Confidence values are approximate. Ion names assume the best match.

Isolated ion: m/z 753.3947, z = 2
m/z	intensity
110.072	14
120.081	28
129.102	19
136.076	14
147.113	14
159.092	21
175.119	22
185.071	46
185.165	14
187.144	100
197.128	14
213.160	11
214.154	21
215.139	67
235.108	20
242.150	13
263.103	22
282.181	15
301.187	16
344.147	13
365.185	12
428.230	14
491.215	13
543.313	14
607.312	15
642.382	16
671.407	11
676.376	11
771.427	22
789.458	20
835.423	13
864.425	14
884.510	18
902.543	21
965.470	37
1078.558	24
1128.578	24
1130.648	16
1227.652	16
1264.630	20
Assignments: 175.119 y1+ +R | 864.425 y7+ | 965.470 y8+ +T | 1078.558 y9+ +I | 1264.630 y10+ +W | 242.150 b2+ +QL | 428.230 b3+ +W | 214.154 a2+ | 159.092 imm W
Top hit: QLWITSLSEC[+57.0215]LR
Conf.: 90%
PTMs: carbamidomethylation on C10
Chemical formula: C66H108N18O20S
Error: +2.7 ppm
Explained intensity: 22%
Bond coverage: 5 of 11
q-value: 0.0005
Measured neutral mass: 1504.775 Da

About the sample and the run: The study covers Spodoptera frugiperda and Trichoplusia ni. Sample conditions: strain: Sf21; material: cells; extract: tryptic peptides, high pH reversed-phase prefractionated; method: MaxQuant Andromeda peak list, HCD FTMS. Enzymatic digestion was performed using trypsin. Charge deconvolution was applied to those fragments whose charge was readable.